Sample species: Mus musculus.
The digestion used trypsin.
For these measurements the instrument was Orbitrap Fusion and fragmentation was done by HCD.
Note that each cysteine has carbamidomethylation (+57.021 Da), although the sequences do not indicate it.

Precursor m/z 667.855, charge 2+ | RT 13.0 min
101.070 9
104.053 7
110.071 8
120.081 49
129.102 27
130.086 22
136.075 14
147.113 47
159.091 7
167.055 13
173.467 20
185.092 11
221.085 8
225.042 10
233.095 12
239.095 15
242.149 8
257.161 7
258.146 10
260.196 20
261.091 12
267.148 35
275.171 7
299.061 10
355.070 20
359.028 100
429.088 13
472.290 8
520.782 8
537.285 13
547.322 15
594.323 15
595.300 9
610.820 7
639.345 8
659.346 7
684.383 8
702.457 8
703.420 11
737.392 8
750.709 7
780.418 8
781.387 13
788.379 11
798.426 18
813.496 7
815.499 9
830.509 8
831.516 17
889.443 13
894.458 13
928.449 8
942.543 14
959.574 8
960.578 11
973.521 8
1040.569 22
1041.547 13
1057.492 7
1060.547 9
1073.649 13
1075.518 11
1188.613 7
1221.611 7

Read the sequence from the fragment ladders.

The precursor, m/z 667.855 with charge state 2+, has neutral mass 1333.695 Da.

Starting from water plus a proton (19.018), the y series reads from the C-terminus:
y1 147.113: +128.095 = K
y2 260.196: +113.083 = L/I
y4 547.322: +287.126 = possibly M + R, or T + W (order not shown)
y5 684.383: +137.061 = H
y6 798.426: +114.043 = N
y? 1040.569: +242.143 = possibly E + L/I, or K + N (order not shown)
Delta mass, final y ion to intact peptide (MH+): 294.13 = tentatively F + F

We read the b series from the N-terminus, starting from a proton (1.007):
b? 537.285: +536.278 = an unassigned stretch
b? 788.379: +251.094 = possibly H + N (order not shown)
b? 889.443: +101.064 = T
b? 1075.518: +186.075 = W
b? 1188.613: +113.095 = L/I
What remains between the final b ion and the whole peptide (MH+, less water)? 128.08 = K

Result: <gap 294.13><gap 242.143>NHTWLK, incomplete where a mass is shown. I and L are not distinguished.

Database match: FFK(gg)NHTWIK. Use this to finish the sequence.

Gap 294.13 -> FF (294.137)
Gap 242.143 -> K(gg) (242.138)
Peptide mass: 1333.693 Da (calculated).

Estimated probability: 0.99
Assigned peaks: 110.071 imm(H) | 120.081 imm(F) | 129.102 y1-H2O+ | 130.086 y1-NH3+ | 147.113 y1+ | 159.091 imm(W) | 260.196 y2+ | 267.148 a2+ | 520.782 y7++ | 537.285 b3+ | 547.322 y4+ | 594.323 y8++ | 659.346 precursor-NH3++ | 684.383 y5+ | 780.418 y6-H2O+ | 781.387 y6-NH3+ | 788.379 b5+ | 798.426 y6+ | 889.443 b6+ | 1040.569 y7+ | 1057.492 b7-H2O+ | 1075.518 b7+ | 1188.613 b8+